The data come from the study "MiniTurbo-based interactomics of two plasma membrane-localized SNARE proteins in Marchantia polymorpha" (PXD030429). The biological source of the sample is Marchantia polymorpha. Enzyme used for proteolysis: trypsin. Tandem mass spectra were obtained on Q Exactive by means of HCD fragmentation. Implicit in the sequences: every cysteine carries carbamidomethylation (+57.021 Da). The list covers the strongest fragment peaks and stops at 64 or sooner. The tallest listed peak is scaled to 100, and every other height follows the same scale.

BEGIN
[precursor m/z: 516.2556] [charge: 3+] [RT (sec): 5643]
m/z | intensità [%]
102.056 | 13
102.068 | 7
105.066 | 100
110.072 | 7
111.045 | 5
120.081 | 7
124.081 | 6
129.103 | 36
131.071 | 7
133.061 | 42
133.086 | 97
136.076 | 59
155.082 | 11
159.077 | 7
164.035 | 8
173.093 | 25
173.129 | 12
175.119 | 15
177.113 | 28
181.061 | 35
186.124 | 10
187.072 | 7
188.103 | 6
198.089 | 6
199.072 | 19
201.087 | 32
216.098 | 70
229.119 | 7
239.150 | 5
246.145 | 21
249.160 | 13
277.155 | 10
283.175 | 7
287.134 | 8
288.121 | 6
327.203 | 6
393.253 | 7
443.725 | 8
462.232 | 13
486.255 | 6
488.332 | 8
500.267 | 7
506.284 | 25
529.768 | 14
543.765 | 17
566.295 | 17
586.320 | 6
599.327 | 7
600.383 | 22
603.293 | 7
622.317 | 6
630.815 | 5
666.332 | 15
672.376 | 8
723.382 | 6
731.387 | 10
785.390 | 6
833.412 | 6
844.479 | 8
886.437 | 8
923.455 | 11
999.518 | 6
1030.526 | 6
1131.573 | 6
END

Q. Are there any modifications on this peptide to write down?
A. None.

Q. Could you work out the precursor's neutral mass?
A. A neutral mass of 1545.745 Da follows from (m/z − 1.00728) × 3.

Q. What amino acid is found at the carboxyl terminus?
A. N, asparagine.

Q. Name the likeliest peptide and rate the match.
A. SQAETGEIKGHYLN
Reliability: 0.99

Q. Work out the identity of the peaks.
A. 133.061 -> y1; 246.145 -> y2; 603.293 -> y5; 731.387 -> y6; 844.479 -> y7; 1030.526 -> y9; 1131.573 -> y10; 566.295 -> y10^2; 630.815 -> y11^2; 666.332 -> y12^2; 216.098 -> b2; 287.134 -> b3; 229.119 -> y2-NH3; 198.089 -> b2-H2O; 199.072 -> b2-NH3; 188.103 -> a2; 288.121 -> internal ETG; 102.056 -> immonium E; 110.072 -> immonium H; 136.076 -> immonium Y

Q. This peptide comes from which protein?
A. Ribulose bisphosphate carboxylase large chain (rbcL, P06292), residues 228 to 241.

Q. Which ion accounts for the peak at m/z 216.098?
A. m/z 216.098 is due to b2, that is, the first 2 residues (SQ), charge 1+.

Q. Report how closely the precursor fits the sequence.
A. The calculated m/z comes out at 516.2547, for an error of +1.7 ppm.